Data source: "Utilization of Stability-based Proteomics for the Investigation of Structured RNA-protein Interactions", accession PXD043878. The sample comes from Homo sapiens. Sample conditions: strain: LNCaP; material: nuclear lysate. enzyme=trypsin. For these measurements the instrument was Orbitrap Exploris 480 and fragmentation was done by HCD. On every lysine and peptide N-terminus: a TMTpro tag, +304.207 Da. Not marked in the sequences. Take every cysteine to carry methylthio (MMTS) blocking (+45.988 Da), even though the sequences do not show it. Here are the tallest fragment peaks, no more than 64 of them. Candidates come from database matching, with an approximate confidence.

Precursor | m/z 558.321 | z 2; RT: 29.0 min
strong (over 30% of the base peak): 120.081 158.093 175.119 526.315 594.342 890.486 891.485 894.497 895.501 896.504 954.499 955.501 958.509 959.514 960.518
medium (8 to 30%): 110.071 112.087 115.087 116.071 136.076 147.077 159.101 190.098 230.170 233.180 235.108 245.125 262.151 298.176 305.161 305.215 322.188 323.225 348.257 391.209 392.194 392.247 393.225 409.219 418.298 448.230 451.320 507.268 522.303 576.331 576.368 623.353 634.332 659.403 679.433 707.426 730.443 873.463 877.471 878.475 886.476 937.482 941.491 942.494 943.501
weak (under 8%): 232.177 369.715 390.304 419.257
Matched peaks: 175.119 y1 +R | 262.151 y2 +S | 409.219 y3 +F | 522.303 y4 +L | 623.353 y5 +T | 392.247 b1 +S | 594.342 b3 +TT | 707.426 b4 +L | 158.093 y1-17 | 245.125 y2-17 | 391.209 y3-18 | 392.194 y3-17 | 576.331 b3-18 | 679.433 a4 | 112.087 imm(R-17) | 120.081 imm(F) | 305.215 tag ion
Plausible peptides:
1. STTLFSR, probability 0.99
Modified residues: only the fixed ones; Calculated monoisotopic mass: 1114.6307 Da; Intensity explained: 30%; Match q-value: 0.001; Source protein: ATP-citrate synthase (ACLY, P53396); Organism: Homo sapiens; Precursor neutral mass: 1114.627 Da; Order not fixed by the main ion series: none